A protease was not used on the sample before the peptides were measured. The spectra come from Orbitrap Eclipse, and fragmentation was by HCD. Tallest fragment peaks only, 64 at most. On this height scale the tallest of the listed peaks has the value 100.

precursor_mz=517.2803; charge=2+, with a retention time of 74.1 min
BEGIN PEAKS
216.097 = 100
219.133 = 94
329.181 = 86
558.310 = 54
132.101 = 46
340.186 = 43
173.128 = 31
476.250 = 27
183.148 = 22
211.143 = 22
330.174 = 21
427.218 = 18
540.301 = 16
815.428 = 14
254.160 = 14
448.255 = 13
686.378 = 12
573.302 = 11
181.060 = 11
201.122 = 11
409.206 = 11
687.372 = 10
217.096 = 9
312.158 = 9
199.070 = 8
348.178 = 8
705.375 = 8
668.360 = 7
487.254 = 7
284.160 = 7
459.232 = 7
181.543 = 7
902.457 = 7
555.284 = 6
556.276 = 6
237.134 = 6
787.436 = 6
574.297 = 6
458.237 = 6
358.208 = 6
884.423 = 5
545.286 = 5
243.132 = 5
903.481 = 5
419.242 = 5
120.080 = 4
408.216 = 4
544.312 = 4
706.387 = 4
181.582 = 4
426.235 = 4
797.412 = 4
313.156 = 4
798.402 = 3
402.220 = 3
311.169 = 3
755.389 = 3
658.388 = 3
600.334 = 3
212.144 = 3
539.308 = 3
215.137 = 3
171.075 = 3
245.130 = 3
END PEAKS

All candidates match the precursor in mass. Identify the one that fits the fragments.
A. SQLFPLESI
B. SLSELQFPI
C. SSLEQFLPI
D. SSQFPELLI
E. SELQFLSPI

Answer: A
Matching the b and y ions to the spectrum gives 12 for A, 3 for B, 2 for C, 2 for D and 2 for E.

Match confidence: 0.99
Fragment assignments:
216.097  b2
219.133  y2
329.181  b3
558.310  y5
132.101  y1
340.186  int(PLE)
476.250  b4
183.148  int(PL-CO)
211.143  int(PL)
427.218  int(PLES)
540.301  y5-H2O
815.428  b7
448.255  a4
686.378  b6
573.302  b5
201.122  y2-H2O
687.372  y6-H2O
312.158  b3-NH3
199.070  b2-NH3
348.178  y3
705.375  y6
487.254  int(FPLE)
902.457  b8
555.284  b5-H2O
556.276  b5-NH3
787.436  a7
458.237  b4-H2O
358.208  int(LFP)
243.132  int(LE)
120.080  F immonium
797.412  b7-H2O
798.402  b7-NH3
311.169  b3-H2O
658.388  a6
215.137  int(LE-CO)
245.130  int(FP)